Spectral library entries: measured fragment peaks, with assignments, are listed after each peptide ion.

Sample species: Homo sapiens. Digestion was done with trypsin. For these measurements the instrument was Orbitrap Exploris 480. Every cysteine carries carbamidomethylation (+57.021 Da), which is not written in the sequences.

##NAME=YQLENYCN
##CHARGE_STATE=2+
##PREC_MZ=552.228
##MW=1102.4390
ion at 101.006, 4 | ion at 101.071, 3 <Imm-Q> |
ion at 102.055, 3 <Imm-E> | ion at 103.022, 20 |
ion at 107.049, 2 | ion at 115.021, 6 |
ion at 116.017, 3 | ion at 118.999, 5 |
ion at 120.081, 3 | ion at 121.032, 4 |
ion at 129.066, 3 | ion at 129.103, 4 |
ion at 133.043, 16 <Imm-C(cam)> | ion at 133.061, 30 <y1> |
ion at 134.027, 2 | ion at 134.994, 18 |
ion at 136.063, 4 | ion at 136.076, 32 <Imm-Y> |
ion at 144.048, 3 | ion at 147.077, 2 |
ion at 147.113, 2 | ion at 150.988, 2 |
ion at 153.004, 5 | ion at 155.070, 2 |
ion at 160.043, 17 | ion at 166.966, 2 |
ion at 171.048, 6 | ion at 173.128, 2 |
ion at 176.020, 12 | ion at 178.054, 100 |
ion at 180.049, 3 | ion at 181.097, 5 |
ion at 187.024, 3 | ion at 187.043, 10 |
ion at 189.058, 4 | ion at 192.015, 4 |
ion at 192.999, 2 | ion at 194.031, 5 |
ion at 196.064, 2 | ion at 201.124, 2 |
ion at 203.020, 9 | ion at 205.035, 11 |
ion at 210.026, 48 | ion at 212.021, 2 |
ion at 212.042, 9 | ion at 213.124, 6 |
ion at 221.034, 3 | ion at 223.046, 2 |
ion at 237.008, 5 | ion at 246.081, 6 |
ion at 257.052, 24 | ion at 259.040, 2 |
ion at 260.042, 5 | ion at 262.057, 10 |
ion at 263.140, 7 | ion at 275.080, 2 <y2-H2O> |
ion at 276.066, 3 <y2-NH3> | ion at 278.036, 5 |
ion at 278.113, 2 | ion at 280.069, 4 |
ion at 292.130, 14 <b2> | ion at 293.092, 14 <y2> |
ion at 294.030, 3 | ion at 296.045, 4 |
ion at 323.046, 2 | ion at 324.102, 3 |
ion at 341.056, 7 | ion at 357.033, 4 |
ion at 357.178, 3 | ion at 382.083, 5 |
ion at 398.066, 6 | ion at 400.092, 2 |
ion at 405.217, 4 <b3> | ion at 407.161, 2 |
ion at 414.054, 6 | ion at 416.069, 3 |
ion at 423.235, 3 | ion at 484.083, 2 |
ion at 502.097, 2 | ion at 520.241, 2 |
ion at 532.040, 9 | ion at 533.034, 5 |
ion at 533.986, 3 | ion at 534.079, 7 |
ion at 534.259, 5 <b4> | ion at 534.979, 4 |
ion at 543.290, 2 | ion at 631.271, 4 <b5-NH3> |
ion at 648.301, 10 <b5> | ion at 662.302, 2 |
ion at 697.370, 3 | ion at 726.437, 2 |
ion at 761.366, 3 | ion at 783.460, 4 |
ion at 794.334, 2 <b6-NH3> | ion at 811.364, 7 <b6> |
ion at 843.465, 2 | ion at 844.454, 2 |
ion at 845.455, 5 | ion at 946.509, 2
How sure: 99%

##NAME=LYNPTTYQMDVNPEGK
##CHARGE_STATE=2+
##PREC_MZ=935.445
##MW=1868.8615
ion at 101.071, 7 <Imm-Q> | ion at 102.055, 16 <Imm-E> |
ion at 103.022, 6 | ion at 111.045, 5 |
ion at 112.051, 22 | ion at 115.087, 5 |
ion at 120.082, 6 | ion at 129.103, 25 <y1-H2O> |
ion at 134.994, 8 | ion at 136.063, 18 |
ion at 136.077, 30 <Imm-Y> | ion at 138.056, 6 |
ion at 152.057, 29 | ion at 160.043, 11 |
ion at 171.113, 7 <int. PT-CO> | ion at 176.021, 14 |
ion at 178.054, 100 | ion at 187.073, 6 <int. EG> |
ion at 194.032, 6 | ion at 199.109, 9 <int. PT> |
ion at 203.021, 7 | ion at 204.087, 10 |
ion at 204.135, 18 <y2> | ion at 210.026, 41 |
ion at 212.043, 7 | ion at 212.103, 11 <int. NP> |
ion at 226.120, 9 | ion at 241.085, 5 |
ion at 245.079, 5 | ion at 249.161, 49 <a2> |
ion at 259.095, 6 | ion at 260.042, 11 |
ion at 277.156, 49 <b2> | ion at 278.116, 15 <int. YN> |
ion at 282.146, 7 | ion at 312.049, 12 |
ion at 313.154, 5 <int. NPT> | ion at 316.115, 7 |
ion at 330.063, 6 | ion at 378.182, 5 |
ion at 391.199, 38 <b3> | ion at 396.192, 6 |
ion at 412.221, 5 <y4-H2O> | ion at 414.056, 5 |
ion at 430.231, 58 <y4> | ion at 473.091, 5 |
ion at 526.264, 8 <y5-H2O> | ion at 527.254, 5 <y5-NH3> |
ion at 544.274, 33 <y5> | ion at 639.352, 8 |
ion at 643.346, 15 <y6> | ion at 657.359, 14 |
ion at 672.336, 5 <b6-H2O> | ion at 690.347, 6 <b6> |
ion at 722.328, 9 | ion at 731.343, 9 <y13-H2O(2+)> |
ion at 740.346, 82 <y13(2+)> | ion at 758.370, 23 <y7> |
ion at 770.368, 5 | ion at 788.365, 13 <y14-H2O(2+)> |
ion at 788.856, 10 <y14-NH3(2+)> | ion at 797.367, 45 <y14(2+)> |
ion at 820.398, 5 | ion at 830.917, 6 |
ion at 836.399, 5 | ion at 837.367, 6 |
ion at 853.414, 6 <b7> | ion at 883.447, 9 |
ion at 883.702, 6 | ion at 889.410, 31 <y8> |
ion at 893.280, 7 | ion at 893.477, 6 |
ion at 903.431, 6 | ion at 903.956, 7 |
ion at 917.469, 13 | ion at 918.447, 10 |
ion at 923.463, 5 | ion at 926.446, 8 |
ion at 926.938, 12 | ion at 931.213, 6 |
ion at 931.460, 6 | ion at 981.471, 5 <b8> |
ion at 996.486, 5 | ion at 999.479, 6 |
ion at 1000.449, 11 <y9-NH3> | ion at 1017.471, 35 <y9> |
ion at 1032.476, 6 | ion at 1050.464, 12 |
ion at 1051.490, 6 | ion at 1122.514, 5 |
ion at 1164.528, 6 | ion at 1180.537, 49 <y10> |
ion at 1281.584, 36 <y11> | ion at 1382.631, 16 <y12> |
ion at 1440.659, 5 <b12> | ion at 1461.712, 6 |
ion at 1462.681, 5 | ion at 1479.685, 91 <y13> |
ion at 1593.726, 17 <y14> | ion at 1767.755, 8
How sure: 99%